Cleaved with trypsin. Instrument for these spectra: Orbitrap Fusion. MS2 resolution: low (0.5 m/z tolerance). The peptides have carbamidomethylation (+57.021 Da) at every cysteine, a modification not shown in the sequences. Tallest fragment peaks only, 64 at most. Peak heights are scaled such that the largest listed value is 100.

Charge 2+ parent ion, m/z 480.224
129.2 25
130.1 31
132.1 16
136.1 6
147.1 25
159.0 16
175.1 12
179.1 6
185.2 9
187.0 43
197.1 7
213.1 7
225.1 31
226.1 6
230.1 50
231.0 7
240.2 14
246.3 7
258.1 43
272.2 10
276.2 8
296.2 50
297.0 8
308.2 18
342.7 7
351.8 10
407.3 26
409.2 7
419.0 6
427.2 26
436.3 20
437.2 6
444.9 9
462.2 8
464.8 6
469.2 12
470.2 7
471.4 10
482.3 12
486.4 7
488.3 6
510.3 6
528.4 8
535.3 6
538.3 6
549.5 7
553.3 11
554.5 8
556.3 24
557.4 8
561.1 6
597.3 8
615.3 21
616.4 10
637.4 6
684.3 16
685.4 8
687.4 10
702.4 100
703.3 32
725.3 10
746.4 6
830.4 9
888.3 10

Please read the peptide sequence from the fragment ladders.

The precursor ion (m/z 480.224, charge 2+) has a neutral mass of 958.433 Da.

The y series goes from the C-terminus, and its starting value is water plus a proton (19.018):
y1 147.1: +128.1 = K/Q
y2 276.2: +129.1 = E
y3 407.3: +131.1 = M
y5 615.3: +208.0 = a gap (could be A + H, in either order)
y6 702.4: +87.1 = S
y7 888.3: +185.9 = W
What remains between the final y ion and the whole peptide (MH+)? 71.1 = A

In the b series, reading runs from the N-terminus and begins at a proton (1.007):
b2 258.1: +257.1 = a gap (could be A + W, or C(+57.02) + P, or E + K/Q, or R + T, in either order)
b4 482.3: +224.2 = a gap (could be H + S, in either order)
b5 553.3: +71.0 = A
b6 684.3: +131.0 = M
MH+ less water exceeds the last b ion by 257.1, corresponding to a gap (could be A + W, or C(+57.02) + P, or E + K/Q, or R + T, in either order)

b 482.3 plus y 615.3 differs from the neutral mass plus two protons by 137.2 = H

For the matched peptide, AWSHAMEK, the calculated mass is 958.433 Da. Note that the steps do not separate K from Q.

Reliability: 0.99
Peak assignments:
147.1,y1
276.2,y2
407.3,y3
615.3,y5
308.2,y5 2+
702.4,y6
351.8,y6 2+
888.3,y7
444.9,y7 2+
258.1,b2
482.3,b4
553.3,b5
684.3,b6
129.2,y1-H2O
130.1,y1-NH3
535.3,b5-H2O
230.1,a2
471.4,parent-H2O 2+
159.0,immonium W
616.4,y5 isotope
703.3,y6 isotope